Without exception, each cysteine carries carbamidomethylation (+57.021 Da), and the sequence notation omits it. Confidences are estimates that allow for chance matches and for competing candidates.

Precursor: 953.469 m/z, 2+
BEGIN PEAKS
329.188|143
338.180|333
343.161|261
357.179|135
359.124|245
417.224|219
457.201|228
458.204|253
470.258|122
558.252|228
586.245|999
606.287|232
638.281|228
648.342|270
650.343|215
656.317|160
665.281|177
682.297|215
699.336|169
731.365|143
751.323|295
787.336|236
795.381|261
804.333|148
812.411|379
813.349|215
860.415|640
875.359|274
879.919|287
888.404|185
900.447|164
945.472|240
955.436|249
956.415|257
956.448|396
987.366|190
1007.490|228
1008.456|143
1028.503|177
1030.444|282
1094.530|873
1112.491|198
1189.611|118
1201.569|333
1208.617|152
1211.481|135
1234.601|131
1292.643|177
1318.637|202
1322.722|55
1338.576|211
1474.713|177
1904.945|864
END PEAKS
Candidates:
#1 NLDNEIISFSENINQR, 0.99
Molecular formula: C80H128N24O30 | Theoretical neutral mass: 1904.9228 Da
Marked peaks: y3 = 417.224, y7 = 860.415, y8 = 1007.490, y9 = 1094.530, b3 = 343.161, b4 = 457.201, b5 = 586.245, b6 = 699.336, b7 = 812.411, y10-H2O = 1189.611, b6-NH3 = 682.297, b7-NH3 = 795.381, b9-H2O = 1028.503, a5 = 558.252, internal NEI = 357.179, internal NEII = 470.258

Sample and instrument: Organism: Flavobacterium johnsoniae. The sample: medium: CYE medium. The digesting enzyme was trypsin. MS used: timsTOF Pro.